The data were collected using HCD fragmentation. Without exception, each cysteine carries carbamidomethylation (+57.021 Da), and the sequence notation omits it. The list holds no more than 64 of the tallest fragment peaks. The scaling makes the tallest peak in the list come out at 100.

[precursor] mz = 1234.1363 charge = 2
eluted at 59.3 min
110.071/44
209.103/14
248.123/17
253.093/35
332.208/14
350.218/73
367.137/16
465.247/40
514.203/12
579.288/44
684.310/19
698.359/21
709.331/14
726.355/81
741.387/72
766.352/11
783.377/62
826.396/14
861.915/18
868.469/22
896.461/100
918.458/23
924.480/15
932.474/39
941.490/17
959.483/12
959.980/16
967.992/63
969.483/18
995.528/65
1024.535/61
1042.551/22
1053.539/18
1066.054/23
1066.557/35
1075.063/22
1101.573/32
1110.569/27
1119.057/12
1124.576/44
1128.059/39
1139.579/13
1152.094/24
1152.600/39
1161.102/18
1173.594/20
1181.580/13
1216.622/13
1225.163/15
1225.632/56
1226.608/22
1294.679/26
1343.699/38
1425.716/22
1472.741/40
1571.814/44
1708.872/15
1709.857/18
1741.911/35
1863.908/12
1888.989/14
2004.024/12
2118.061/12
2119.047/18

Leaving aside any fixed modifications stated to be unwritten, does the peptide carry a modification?
Negative.

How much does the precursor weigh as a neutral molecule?
In daltons, 2466.258, from (m/z − 1.00728) × 2.

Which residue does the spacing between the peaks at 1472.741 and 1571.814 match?
The distance between the peaks is 99.073, which fits the residue mass of valine (V), 99.068.

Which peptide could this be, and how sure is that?
VIHDNFGIVEGLMTTVHAITATQ (prob. 99%)

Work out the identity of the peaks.
110.071: immonium H, 209.103: HA internal, 248.123: y2+, 253.093: HD internal, 332.208: b3-H2O+, 350.218: b3+, 367.137: HDN internal, 465.247: b4+, 514.203: HDNF internal, 579.288: b5+, 698.359: a6+, 709.331: b6-NH3+, 726.355: b6+, 741.387: y7+, 766.352: b7-NH3+, 783.377: b7+, 868.469: a8+, 896.461: b8+, 924.480: y9-NH3+, 932.474: b17++, 959.483: b18-NH3++, 959.980: b18-NH3++ 13C, 967.992: b18++, 995.528: b9+, 1024.535: b19++, 1042.551: y10+, 1066.054: b20-H2O++, 1066.557: b20-H2O++ 13C, 1075.063: b20++, 1101.573: b21-H2O++, 1110.569: b21++, 1119.057: y21-H2O++, 1124.576: b10+, 1128.059: y21++, 1152.094: b22-H2O++, 1152.600: b22-H2O++ 13C, 1161.102: b22++, 1173.594: y11+, 1225.632: precursor-NH3++, 1294.679: b12+, 1343.699: y13+, 1425.716: b13+, 1472.741: y14+, 1571.814: y15+, 1708.872: b16-H2O+, 1709.857: b16-NH3+, 1741.911: y17+, 1888.989: y18+, 2118.061: y20+, 2119.047: y20+ 13C

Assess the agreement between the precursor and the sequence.
The computed m/z is 1234.1361; the error is therefore +0.1 ppm.

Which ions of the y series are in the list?
y2, y7, y10, y11, y13, y14, y15, y17, y18, y20 and y21.

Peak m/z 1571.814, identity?
It is y15+ at m/z 1571.814: the last 15 residues (VEGLMTTVHAITATQ), charge 1+.